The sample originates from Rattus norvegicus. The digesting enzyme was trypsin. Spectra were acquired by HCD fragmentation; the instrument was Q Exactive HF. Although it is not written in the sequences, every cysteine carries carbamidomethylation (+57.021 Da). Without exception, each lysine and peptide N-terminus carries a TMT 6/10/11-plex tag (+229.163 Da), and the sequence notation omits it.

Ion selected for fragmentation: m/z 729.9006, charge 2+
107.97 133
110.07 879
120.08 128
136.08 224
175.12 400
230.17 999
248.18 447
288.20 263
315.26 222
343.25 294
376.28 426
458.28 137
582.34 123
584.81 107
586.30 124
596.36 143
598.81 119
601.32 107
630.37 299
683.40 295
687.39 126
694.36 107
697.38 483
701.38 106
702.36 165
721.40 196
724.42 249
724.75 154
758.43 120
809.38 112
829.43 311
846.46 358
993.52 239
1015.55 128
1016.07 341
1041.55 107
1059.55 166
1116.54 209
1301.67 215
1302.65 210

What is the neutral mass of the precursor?
Taking the proton mass 1.00728 off the m/z and then multiplying by 2 gives 1457.787 Da.

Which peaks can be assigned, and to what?
110.07 [immonium H]; 120.08 [immonium F]; 175.12 [y1]; 230.17 [intact tag]; 288.20 [y2]; 315.26 [a1]; 343.25 [b1]; 586.30 [b9++]; 630.37 [b4]; 687.39 [b5]; 701.38 [y5]; 758.43 [b6]; 829.43 [y7]; 1116.54 [y10]

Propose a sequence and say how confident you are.
ITADGAHFELR [secure]

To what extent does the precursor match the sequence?
The error is +2.5 ppm, given a calculated m/z of 729.8988.

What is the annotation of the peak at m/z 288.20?
Ion y2 is the peak at m/z 288.20: the last 2 residues (LR), charge 1+.